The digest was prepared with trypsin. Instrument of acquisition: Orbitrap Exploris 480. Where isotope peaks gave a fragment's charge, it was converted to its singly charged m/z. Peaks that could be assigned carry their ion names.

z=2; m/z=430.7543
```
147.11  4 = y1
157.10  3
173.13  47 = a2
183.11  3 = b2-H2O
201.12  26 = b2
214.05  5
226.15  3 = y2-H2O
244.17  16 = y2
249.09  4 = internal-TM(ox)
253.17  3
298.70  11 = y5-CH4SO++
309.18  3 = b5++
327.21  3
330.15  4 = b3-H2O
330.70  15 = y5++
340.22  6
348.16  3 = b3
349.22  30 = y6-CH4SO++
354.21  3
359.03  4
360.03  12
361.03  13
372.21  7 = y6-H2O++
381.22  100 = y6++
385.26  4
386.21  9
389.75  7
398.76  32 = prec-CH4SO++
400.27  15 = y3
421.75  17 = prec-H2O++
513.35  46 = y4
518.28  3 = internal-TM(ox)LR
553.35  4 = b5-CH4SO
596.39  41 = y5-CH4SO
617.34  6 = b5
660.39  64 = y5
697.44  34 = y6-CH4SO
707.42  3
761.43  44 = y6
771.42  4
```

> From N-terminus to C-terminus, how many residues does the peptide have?
7 amino acid residues.

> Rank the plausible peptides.
VTM(ox)LRPK
Confidence in the match: almost certain
Lower-ranked matches: none close

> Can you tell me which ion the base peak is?
Ion: y6++. m/z: 381.22. Corresponds to the last 6 residues (TMLRPK), charge 2+.